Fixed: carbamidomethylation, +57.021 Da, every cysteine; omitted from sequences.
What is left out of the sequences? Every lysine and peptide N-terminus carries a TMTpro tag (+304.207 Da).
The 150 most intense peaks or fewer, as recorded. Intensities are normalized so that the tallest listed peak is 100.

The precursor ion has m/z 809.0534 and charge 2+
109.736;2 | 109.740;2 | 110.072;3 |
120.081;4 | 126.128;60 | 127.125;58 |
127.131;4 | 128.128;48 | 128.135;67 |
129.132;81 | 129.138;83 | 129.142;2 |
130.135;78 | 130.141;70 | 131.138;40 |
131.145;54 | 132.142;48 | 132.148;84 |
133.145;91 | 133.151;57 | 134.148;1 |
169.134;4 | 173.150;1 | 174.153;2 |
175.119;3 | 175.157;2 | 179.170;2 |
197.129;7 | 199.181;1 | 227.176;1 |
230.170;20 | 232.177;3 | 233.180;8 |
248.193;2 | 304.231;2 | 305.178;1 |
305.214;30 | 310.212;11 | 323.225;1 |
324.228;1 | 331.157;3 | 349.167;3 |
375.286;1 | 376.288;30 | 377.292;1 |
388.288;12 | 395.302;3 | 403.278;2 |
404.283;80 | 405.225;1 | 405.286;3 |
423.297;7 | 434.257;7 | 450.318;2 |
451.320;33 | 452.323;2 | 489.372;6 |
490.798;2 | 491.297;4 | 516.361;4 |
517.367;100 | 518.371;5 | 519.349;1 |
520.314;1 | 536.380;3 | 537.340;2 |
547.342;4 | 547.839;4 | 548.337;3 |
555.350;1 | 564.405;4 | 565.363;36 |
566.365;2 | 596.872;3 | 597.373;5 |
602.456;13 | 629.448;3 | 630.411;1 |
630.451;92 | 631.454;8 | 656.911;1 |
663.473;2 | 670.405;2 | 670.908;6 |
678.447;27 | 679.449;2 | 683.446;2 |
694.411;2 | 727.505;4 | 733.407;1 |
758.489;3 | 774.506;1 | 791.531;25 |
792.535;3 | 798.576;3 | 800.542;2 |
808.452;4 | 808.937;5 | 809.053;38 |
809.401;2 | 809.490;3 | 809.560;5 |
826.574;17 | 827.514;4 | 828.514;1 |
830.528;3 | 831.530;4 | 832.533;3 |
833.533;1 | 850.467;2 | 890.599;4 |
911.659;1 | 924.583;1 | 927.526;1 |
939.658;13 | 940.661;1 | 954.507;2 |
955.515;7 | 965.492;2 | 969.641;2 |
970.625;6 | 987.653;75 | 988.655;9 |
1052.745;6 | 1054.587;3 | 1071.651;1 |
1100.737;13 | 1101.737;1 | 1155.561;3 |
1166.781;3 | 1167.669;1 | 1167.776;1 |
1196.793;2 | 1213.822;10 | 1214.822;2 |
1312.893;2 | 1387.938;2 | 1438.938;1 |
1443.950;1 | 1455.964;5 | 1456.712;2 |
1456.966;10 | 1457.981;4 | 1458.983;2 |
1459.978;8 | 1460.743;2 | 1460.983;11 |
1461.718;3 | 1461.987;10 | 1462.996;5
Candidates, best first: {"VLLPVLLNK": "99%"}
PTMs: only the fixed ones; Chemical formula: C65[13C]14H139N13[15N]4O17; Bonds covered: 8 of 8; Protein: Syntaxin-binding protein 3 (STXBP3, O00186); Observed mass: 1616.092 Da
Peaks accounted for: 451.320 = y1; 565.363 = y2; 678.447 = y3; 791.531 = y4; 890.599 = y5; 987.653 = y6; 1100.737 = y7; 1213.822 = y8; 404.283 = b1; 517.367 = b2; 630.451 = b3; 727.505 = b4; 826.574 = b5; 939.658 = b6; 1052.745 = b7; 1166.781 = b8; 774.506 = y4-NH3; 970.625 = y6-NH3; 1196.793 = y8-NH3; 376.288 = a1; 489.372 = a2; 602.456 = a3; 798.576 = a5; 911.659 = a6; 800.542 = parent-NH3^2+; 809.053 = parent^2+; 169.134 = internal-PV-CO; 197.129 = internal-PV; 199.181 = internal-LL-CO; 227.176 = internal-LL; 310.212 = internal-LPV; 324.228 = internal-LLP; 423.297 = internal-LLPV; 537.340 = internal-PVLLN; 305.214 = cleaved tag; 126.128 = reporter ion; 127.125 = reporter ion; 127.131 = reporter ion; 128.128 = reporter ion; 128.135 = reporter ion; 129.132 = reporter ion; 129.138 = reporter ion; 129.142 = reporter ion; 130.135 = reporter ion; 130.141 = reporter ion; 131.138 = reporter ion; 131.145 = reporter ion; 132.142 = reporter ion; 132.148 = reporter ion; 133.145 = reporter ion; 133.151 = reporter ion; 134.148 = reporter ion; 377.292 = a1 13C; 405.286 = b1 13C; 452.323 = y1 13C; 518.371 = b2 13C; 566.365 = y2 13C; 631.454 = b3 13C; 679.449 = y3 13C; 792.535 = y4 13C; 809.560 = parent^2+ 13C; 940.661 = b6 13C; 988.655 = y6 13C; 1101.737 = y7 13C; 1167.776 = b8 13C; 1214.822 = y8 13C
Further peaks fit a co-eluting peptide: EIFNFVLK, 2+, precursor 809.50. Ions: 547.342 = b2; 564.405 = y2; 663.473 = y3; 694.411 = b3; 808.452 = b4; 924.583 = y5; 955.515 = b5; 1054.587 = b6; 1071.651 = y6; 1167.669 = b7

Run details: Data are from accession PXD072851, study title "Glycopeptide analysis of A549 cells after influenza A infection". Cells lysed in strong lysis buffer, trypsin digestion, TMT labelling, glycopeptide enrichment with phenylboronic acid beads (glyco proteome), off-line pre-fractionation, nano-LC-MS/MS on Orbitrap (Q Exactive Plus / Exploris 480). Conditions of this sample: organism: Homo sapiens; influenza A virus; strain: A549; material: cells; fraction: F13. The digest was prepared with trypsin. Peptide fragmentation: HCD.